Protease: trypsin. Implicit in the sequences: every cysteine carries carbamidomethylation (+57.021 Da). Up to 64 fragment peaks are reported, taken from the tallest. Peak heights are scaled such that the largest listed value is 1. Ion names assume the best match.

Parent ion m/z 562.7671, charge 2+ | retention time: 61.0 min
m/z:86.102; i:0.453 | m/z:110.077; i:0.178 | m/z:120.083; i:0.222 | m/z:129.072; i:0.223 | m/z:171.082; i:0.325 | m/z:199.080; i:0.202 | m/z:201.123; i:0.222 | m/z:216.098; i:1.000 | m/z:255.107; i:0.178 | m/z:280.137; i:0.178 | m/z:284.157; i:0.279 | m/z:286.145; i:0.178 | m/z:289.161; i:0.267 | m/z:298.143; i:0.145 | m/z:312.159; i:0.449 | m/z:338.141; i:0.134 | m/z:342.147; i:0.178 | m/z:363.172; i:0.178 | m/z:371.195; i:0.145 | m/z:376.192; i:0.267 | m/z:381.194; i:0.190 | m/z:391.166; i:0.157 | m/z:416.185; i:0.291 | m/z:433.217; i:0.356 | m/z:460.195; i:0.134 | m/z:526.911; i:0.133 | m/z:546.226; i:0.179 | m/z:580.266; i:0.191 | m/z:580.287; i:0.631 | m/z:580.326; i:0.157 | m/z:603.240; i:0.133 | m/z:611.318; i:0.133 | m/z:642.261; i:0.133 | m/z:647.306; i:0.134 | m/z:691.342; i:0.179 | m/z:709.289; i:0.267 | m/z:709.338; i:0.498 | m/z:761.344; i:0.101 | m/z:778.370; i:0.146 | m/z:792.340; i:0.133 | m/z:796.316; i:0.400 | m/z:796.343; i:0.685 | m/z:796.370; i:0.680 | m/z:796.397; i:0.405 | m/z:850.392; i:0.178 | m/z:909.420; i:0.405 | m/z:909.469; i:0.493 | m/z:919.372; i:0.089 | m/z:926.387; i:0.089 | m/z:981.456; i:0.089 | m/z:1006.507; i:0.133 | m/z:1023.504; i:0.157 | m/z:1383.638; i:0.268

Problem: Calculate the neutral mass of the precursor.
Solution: M = (m/z − 1.00728) × 2 = 1123.520 Da.

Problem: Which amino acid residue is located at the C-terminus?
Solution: Arginine [R].

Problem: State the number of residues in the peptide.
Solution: Peptide length = 10 residues.

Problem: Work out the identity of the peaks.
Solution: {"289.16": "y2", "376.19": "y3", "433.22": "y4", "580.29": "y5", "709.34": "y6", "796.37": "y7", "1023.50": "y9", "216.10": "b2", "416.19": "y4-17", "312.16": "b3-17", "120.08": "immonium F"}

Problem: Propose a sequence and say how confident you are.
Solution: TNLSEFGSNR
P(correct): 99%